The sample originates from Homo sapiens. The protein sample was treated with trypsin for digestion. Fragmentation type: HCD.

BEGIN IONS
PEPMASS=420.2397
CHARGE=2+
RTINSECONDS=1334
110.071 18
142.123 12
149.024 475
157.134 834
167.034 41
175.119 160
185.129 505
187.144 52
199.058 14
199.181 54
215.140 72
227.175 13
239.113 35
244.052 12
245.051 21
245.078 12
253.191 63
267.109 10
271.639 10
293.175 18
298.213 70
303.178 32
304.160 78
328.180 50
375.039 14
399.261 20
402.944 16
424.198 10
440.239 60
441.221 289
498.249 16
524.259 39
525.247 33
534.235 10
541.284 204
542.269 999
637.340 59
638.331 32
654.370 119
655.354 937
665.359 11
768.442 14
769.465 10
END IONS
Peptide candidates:
1. ALITHQ[Deamidated]R: secure
Modified residues: deamidation on Q6
Molecular formula: C36H62N12O11
Species: Homo sapiens
Measured neutral mass: 838.465 Da
Order not shown by the fragments: none
Annotated peaks:
110.071	imm. H
157.134	a2
175.119	y1
185.129	b2
187.144	internal IT-CO
199.181	internal LI-CO
215.140	internal IT
227.175	internal LI
239.113	internal TH
267.109	internal HQ[Deamidated]
271.639	y4(2+)
298.213	b3
304.160	y2
328.180	y5(2+)
399.261	b4
424.198	y3-NH3
441.221	y3
524.259	y4-H2O
525.247	y4-NH3
542.269	y4
637.340	y5-H2O
638.331	y5-NH3
655.354	y5
665.359	b6
768.442	y6